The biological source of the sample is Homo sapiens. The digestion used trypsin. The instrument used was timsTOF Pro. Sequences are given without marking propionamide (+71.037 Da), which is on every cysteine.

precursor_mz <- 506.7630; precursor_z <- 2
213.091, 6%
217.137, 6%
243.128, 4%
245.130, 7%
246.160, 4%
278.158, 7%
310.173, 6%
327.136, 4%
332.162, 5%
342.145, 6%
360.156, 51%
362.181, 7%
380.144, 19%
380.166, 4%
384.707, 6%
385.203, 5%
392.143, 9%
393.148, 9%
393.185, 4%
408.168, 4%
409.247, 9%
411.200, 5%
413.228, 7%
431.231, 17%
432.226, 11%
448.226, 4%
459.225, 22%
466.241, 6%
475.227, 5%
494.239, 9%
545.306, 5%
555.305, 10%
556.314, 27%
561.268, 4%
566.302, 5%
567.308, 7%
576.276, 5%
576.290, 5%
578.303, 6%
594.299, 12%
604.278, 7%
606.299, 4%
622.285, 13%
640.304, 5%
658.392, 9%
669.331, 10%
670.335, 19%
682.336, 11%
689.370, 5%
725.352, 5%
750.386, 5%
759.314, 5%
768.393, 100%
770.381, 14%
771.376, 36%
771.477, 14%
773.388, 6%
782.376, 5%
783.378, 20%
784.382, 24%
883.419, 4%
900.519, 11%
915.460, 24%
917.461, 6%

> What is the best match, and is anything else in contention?
PFPDFVYK
Chance of being right: 0.95
Next best: n/a

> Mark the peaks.
310.173 [y2 +YK], 409.247 [y3 +V], 556.314 [y4 +F], 768.393 [y6 +PD], 384.707 [y6^2], 915.460 [y7 +F], 245.130 [b2 +PF], 604.278 [b5 +PDF], 750.386 [y6-H2O], 217.137 [a2], 360.156 [int FPD], 459.225 [int PDFV], 622.285 [int PDFVY]

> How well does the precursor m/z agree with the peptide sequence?
The expected m/z is 506.7606, making the error +4.8 ppm.

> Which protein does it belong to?
Dihydropyrimidinase-related protein 2 (DPYSL2, Q16555), residues 473 to 480.

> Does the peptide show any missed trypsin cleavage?
Zero.

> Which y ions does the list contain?
y2, y3, y4, y6 and y7.